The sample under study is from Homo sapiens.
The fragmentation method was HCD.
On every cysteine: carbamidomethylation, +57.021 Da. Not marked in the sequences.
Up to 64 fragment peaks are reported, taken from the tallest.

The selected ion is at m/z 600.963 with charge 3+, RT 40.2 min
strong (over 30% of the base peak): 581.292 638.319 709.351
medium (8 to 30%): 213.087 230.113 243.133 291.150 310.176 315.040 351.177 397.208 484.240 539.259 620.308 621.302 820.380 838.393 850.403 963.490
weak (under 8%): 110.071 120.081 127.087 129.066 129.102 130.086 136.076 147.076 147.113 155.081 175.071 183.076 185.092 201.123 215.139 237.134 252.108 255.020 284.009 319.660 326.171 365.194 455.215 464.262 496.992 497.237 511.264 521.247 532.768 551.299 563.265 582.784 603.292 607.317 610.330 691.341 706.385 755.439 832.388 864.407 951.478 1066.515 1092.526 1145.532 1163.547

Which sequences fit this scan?
SSLNHVPDLEAGPSSYK [99%]

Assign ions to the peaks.
110.07 -> imm. H, 127.09 -> GP-CO internal, 129.07 -> AG internal, 129.10 -> y1-H2O, 130.09 -> y1-NH3, 136.08 -> imm. Y, 147.08 -> a2, 147.11 -> y1, 155.08 -> GP internal, 175.07 -> b2, 185.09 -> PS internal, 201.12 -> SL internal, 213.09 -> PD internal, 215.14 -> LE-CO internal, 237.13 -> HV internal, 243.13 -> LE internal, 252.11 -> NH internal, 291.15 -> y5(2+), 310.18 -> y2, 326.17 -> PDL internal, 351.18 -> NHV internal, 365.19 -> LNH internal, 397.21 -> y3, 455.22 -> PDLE internal, 464.26 -> LNHV internal, 484.24 -> y4, 511.26 -> a5, 521.25 -> b5-H2O, 539.26 -> b5, 581.29 -> y5, 610.33 -> a6, 621.30 -> b6-NH3, 638.32 -> b6, 691.34 -> y7-H2O, 709.35 -> y7, 820.38 -> y8-H2O, 832.39 -> b8-H2O, 838.39 -> y8, 850.40 -> b8, 951.48 -> y9, 963.49 -> b9, 1092.53 -> b10

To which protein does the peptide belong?
Splicing regulator RBM11 (RBM11, P57052), residues 172 to 188.

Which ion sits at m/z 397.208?
m/z: 397.208 | Ion: y3 | Description: the last 3 residues (SYK), charge 1+